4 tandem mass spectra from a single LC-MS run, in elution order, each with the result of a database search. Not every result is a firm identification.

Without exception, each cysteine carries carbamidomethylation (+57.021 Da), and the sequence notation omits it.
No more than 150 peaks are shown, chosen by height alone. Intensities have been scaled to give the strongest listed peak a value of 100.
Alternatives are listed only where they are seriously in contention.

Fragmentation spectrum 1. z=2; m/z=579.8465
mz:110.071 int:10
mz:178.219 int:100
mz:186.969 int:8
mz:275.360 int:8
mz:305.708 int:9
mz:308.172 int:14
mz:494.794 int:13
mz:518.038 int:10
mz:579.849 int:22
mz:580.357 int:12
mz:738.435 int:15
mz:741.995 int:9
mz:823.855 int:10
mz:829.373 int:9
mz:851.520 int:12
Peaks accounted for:
  738.44 y5
  851.52 y6 +L
  494.79 y7^2 +H
  308.17 b3 +VAH
  579.85 precursor^2
  110.07 imm. H
Best candidate: VAHLALK[+114.0429]HR
Match probability: 0.90
Intensity explained: 33% | Cleavages seen: 3 of 8 | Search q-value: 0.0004

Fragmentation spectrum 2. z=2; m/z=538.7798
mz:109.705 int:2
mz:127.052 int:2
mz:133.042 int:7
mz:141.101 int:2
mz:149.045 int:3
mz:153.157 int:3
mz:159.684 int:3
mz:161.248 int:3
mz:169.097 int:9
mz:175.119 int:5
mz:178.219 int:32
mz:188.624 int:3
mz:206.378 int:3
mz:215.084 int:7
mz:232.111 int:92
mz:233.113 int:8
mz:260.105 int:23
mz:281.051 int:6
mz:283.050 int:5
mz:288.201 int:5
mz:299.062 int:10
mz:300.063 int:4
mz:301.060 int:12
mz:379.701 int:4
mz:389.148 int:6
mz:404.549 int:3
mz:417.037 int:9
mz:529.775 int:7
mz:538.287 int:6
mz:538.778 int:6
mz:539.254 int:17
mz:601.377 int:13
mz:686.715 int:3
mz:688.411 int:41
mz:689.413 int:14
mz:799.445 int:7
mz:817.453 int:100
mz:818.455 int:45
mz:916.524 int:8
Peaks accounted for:
  175.12 y1 +R
  288.20 y2 +I
  601.38 y4 +AK[+114.0429]
  688.41 y5 +S
  817.45 y6 +E
  916.52 y7 +V
  260.11 b2 +CV
  389.15 b3 +E
  799.45 y6-18
  133.04 a1
  232.11 a2
  529.78 precursor-18^2
  538.78 precursor^2
  233.11 a2 13C
  689.41 y5 13C
  818.46 y6 13C
Best candidate: CVESAK[+114.0429]IR
Match probability: 0.99
Intensity explained: 72% | Cleavages seen: 6 of 7 | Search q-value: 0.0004 | From protein: Gamma-aminobutyric acid receptor-associated protein-like 2 (GABARAPL2, P60520)

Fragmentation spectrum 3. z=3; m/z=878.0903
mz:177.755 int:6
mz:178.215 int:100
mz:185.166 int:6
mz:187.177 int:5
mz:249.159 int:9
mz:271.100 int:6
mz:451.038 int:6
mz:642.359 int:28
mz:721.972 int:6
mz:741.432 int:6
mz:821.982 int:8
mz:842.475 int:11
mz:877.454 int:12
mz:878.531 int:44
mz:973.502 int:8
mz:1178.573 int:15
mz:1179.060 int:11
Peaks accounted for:
  642.36 y5
  741.43 y6 +V
  842.48 y7 +T
  973.50 y8 +M
  1178.57 y18^2
  249.16 a2
Best candidate: LYTEDEFEKFDK[+114.0429]MTVPEIQR
Match probability: 0.50
Next best: LYTEDEFEK[+114.0429]FDKMTVPEIQR 0.40
From protein: ATP-dependent RNA helicase DHX33 (DHX33, Q9H6R0)

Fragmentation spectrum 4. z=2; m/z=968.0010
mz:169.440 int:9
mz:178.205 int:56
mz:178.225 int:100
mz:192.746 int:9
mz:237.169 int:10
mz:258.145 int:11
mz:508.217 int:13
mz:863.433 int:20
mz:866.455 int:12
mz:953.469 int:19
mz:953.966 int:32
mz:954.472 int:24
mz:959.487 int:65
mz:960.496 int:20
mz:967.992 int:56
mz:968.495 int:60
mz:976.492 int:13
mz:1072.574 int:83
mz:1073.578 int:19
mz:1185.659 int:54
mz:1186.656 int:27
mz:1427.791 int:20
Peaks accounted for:
  959.49 y8
  1072.57 y9 +I
  1185.66 y10 +I
  1427.79 y11 +K[+114.0429]
  863.43 b7
  967.99 precursor^2
  960.50 y8 13C
  968.50 precursor^2 13C
  1073.58 y9 13C
  1186.66 y10 13C
Best candidate: SSDFAK[+114.0429]IINNTENLVR
Match probability: 0.90
Intensity explained: 58% | Cleavages seen: 4 of 15 | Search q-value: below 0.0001 | From protein: Phosphoserine aminotransferase (PSAT1, Q9Y617)

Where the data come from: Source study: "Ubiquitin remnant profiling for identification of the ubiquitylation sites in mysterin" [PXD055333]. The sample under study is from Homo sapiens. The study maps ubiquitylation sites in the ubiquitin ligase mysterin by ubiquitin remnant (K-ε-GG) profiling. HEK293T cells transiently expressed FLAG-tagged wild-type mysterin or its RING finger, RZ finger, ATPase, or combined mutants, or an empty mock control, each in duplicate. Experimental condition: strain: HEK293T; material: cells; genotype: mysterin RING finger mutant (H4014N) overexpression; extract: K-ε-GG ubiquitin remnant peptide enrichment. The peptides result from digestion with trypsin. Instrument: Orbitrap Fusion Lumos; fragmentation: HCD.